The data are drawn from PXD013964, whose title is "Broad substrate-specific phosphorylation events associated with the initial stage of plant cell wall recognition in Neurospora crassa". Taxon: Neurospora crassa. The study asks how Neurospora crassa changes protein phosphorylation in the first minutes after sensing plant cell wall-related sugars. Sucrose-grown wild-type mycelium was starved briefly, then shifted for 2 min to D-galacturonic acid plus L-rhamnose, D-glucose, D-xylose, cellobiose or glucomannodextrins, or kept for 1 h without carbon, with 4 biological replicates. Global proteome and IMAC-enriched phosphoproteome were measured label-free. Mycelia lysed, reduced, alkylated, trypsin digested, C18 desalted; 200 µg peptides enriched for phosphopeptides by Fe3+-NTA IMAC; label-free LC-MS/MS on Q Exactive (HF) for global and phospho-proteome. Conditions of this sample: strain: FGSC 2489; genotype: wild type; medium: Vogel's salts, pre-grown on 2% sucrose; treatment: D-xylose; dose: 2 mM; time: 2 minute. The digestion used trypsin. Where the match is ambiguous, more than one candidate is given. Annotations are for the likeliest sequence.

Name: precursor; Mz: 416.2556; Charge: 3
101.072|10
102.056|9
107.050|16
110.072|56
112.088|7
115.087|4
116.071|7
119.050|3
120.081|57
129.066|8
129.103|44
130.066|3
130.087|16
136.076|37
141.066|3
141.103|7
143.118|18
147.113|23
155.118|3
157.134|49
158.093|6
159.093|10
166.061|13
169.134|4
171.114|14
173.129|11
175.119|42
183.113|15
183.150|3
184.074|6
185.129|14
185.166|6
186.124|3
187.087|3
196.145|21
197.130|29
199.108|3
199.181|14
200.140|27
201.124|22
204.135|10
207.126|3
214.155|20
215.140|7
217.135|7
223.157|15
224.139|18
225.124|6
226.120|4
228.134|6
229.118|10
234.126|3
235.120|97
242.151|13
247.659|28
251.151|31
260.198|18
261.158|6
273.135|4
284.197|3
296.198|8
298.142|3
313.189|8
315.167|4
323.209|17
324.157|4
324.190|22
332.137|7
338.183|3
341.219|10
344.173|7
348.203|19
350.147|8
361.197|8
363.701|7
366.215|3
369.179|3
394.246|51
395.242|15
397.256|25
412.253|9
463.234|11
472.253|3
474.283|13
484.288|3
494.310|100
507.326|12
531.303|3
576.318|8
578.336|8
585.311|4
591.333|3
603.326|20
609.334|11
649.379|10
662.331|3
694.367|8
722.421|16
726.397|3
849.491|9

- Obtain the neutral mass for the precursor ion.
  A neutral mass of 1245.745 Da follows from (m/z − 1.00728) × 3.

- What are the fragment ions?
  m/z 494.31: y4
m/z 110.07: Imm-H
m/z 394.25: b4-H2O
m/z 129.10: y1-H2O
m/z 247.66: y4 2+
m/z 397.26: y3
m/z 147.11: y1
m/z 324.19: b3-NH3
m/z 214.16: a2
m/z 348.20: int(PHI)
m/z 224.14: b2-H2O
m/z 260.20: y2
m/z 323.21: b3-H2O
m/z 130.09: y1-NH3
m/z 722.42: y6
m/z 242.15: b2
m/z 507.33: b5-H2O
m/z 609.33: y5
m/z 463.23: int(IDPH)
m/z 341.22: b3
m/z 101.07: a1
m/z 412.25: b4
m/z 350.15: int(DPH)
m/z 225.12: b2-NH3
m/z 284.20: int(LVA)
m/z 591.33: y5-H2O

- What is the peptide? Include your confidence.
  #1 QLVAIIDPHIK 99%

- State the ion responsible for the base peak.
  m/z 494.310 is due to y4, that is, the last 4 residues (PHIK), charge 1+.

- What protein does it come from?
  alpha-glucosidase (gh31-2, Q1K7D3), residues 490 to 500.